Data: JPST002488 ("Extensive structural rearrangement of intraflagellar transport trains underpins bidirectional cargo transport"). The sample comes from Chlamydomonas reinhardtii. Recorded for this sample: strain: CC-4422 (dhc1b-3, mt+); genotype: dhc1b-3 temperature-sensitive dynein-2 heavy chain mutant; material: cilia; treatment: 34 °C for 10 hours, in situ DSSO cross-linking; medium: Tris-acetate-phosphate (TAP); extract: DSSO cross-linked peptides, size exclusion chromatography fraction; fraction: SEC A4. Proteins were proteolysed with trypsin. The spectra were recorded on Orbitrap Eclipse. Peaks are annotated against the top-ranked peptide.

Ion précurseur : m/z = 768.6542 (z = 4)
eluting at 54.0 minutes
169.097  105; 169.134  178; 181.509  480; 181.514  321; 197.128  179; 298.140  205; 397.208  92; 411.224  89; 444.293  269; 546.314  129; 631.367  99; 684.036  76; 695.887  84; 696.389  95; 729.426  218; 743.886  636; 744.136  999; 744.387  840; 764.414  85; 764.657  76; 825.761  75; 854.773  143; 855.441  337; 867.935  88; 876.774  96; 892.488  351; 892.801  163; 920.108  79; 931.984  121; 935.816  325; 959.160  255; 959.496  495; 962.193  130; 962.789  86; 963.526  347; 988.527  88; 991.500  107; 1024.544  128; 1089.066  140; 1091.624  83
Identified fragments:
mz,ion
444.293,y4+
729.426,y7+ +GID
892.488,y8+ +Y
963.526,y9+ +A
1091.624,y10+ +K
546.314,y10++
631.367,y12++ +AV
695.887,y13++ +E
867.935,y16++ +DND
931.984,y17++ +K
988.527,y18++ +I
825.761,y23+++
854.773,y24+++ +S
959.160,y27+++ +AEI
743.886,y28++++ +P
197.128,b2+ +VP
397.208,b4+ +AE
876.774,b25+++
169.134,a2+
169.097,internal-PA
298.140,internal-PAE
411.224,internal-PAEI
696.389,y13++ isotope
744.136,y28++++ isotope
744.387,y28++++ 2nd isotope
959.496,y27+++ isotope
Top hit: VPAEISDALEAIKDNDEAVKAYGIDLGVR - near certain, 99%
Elemental formula: C134H219N35O47; Precursor mass error: +1.8 ppm; Matched intensity: 72%; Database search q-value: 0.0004; Organism: Chlamydomonas reinhardtii; Stretches of unproven order: A3-E4, D7-A11, D14-D16, A18-V19, G23-D25, L26-R29